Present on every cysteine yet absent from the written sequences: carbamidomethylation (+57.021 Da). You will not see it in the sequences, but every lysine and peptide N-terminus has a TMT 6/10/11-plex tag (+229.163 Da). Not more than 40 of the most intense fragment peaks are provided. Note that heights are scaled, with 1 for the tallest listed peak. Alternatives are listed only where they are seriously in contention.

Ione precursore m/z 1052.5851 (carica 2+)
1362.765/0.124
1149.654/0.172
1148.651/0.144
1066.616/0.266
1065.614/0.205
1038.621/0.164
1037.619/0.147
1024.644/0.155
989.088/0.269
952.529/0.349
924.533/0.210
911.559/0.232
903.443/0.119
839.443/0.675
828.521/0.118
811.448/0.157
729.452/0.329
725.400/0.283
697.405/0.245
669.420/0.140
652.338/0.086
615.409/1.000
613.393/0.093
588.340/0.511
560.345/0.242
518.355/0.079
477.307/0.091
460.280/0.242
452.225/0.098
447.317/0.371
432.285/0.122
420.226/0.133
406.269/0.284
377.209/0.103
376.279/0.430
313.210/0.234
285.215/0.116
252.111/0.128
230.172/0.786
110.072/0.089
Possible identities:
  M(+15.99)FQHNIIM(+15.99)VNPAAK (near certain, 99%)
PTMs: oxidation on M1 and oxidation on M8
Theoretical neutral mass: 2103.1375 Da
Intensity explained: 66%
Protein match: Electron transfer flavoprotein small subunit (Dhaf_2776, B8FX81)
Measured neutral mass: 2103.156 Da
Residues the ladder does not order: F2-Q3, H4-N5, I6-M8
Peak assignments: 615.409 y4; 230.172 tag ion; 839.443 b5-CH4SO; 588.340 b3-CH4SO; 376.279 y1; 447.317 y2; 952.529 b6-CH4SO; 729.452 y5; 725.400 b4-CH4SO; 1066.616 b7-CH4SO M+1; 460.280 b2-CH4SO; 911.559 y7-CH4SO; 1065.614 b7-CH4SO; 1024.644 y8-CH4SO; 903.443 b5; 828.521 y6; 377.209 b1; 110.072 Imm-H; 652.338 b3; 518.355 y3

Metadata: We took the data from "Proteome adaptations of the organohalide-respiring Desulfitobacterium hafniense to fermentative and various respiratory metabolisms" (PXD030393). The material is from Desulfitobacterium hafniense DCB-2. Desulfitobacterium hafniense strain DCB-2 was grown in six conditions (pyruvate fermentation and five respiratory combinations of electron donors: pyruvate, lactate, H2; and acceptors: fumarate, the organohalide 3-chloro-4-hydroxyphenylacetate) to identify proteins linked to each energy metabolism. Triplicate cultures (18 samples) were split over two TMT10plex sets with a pooled bridge channel, each set fractionated into 12 OFF-Gel fractions. The sample: strain: DCB-2; material: cells; extract: OFF-Gel peptide fraction; fraction: 12. The peptides result from digestion with trypsin. Acquisition: HCD on Orbitrap Fusion Lumos.